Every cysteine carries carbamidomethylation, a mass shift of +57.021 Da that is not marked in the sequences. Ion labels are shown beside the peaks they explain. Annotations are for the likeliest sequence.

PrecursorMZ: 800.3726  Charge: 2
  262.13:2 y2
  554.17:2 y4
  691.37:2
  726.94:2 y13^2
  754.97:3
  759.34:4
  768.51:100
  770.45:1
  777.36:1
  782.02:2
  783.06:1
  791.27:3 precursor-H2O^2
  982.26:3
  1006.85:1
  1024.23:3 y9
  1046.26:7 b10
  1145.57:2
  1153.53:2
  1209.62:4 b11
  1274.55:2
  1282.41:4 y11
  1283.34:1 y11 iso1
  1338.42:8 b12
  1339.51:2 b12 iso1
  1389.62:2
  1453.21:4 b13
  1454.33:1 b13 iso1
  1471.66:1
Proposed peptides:
1. M(+15.99)AVEETGRGVYEDK (very strong)
Molecular formula: C66H106N18O26S; Monoisotopic mass: 1598.7246 Da; Precursor mass error: +3.8 ppm; Matched intensity: 25%; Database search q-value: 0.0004; Protein's organism: Trichococcus patagoniensis; Order taken from the database: A2-V3, T6-V10

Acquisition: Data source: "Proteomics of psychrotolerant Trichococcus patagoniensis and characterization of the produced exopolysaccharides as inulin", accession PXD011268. The material is from Trichococcus patagoniensis. Cleaved with trypsin. Instrument = LTQ Orbitrap; fragmentation = CID. Fragments were measured at unit resolution, so match them within 0.5 m/z.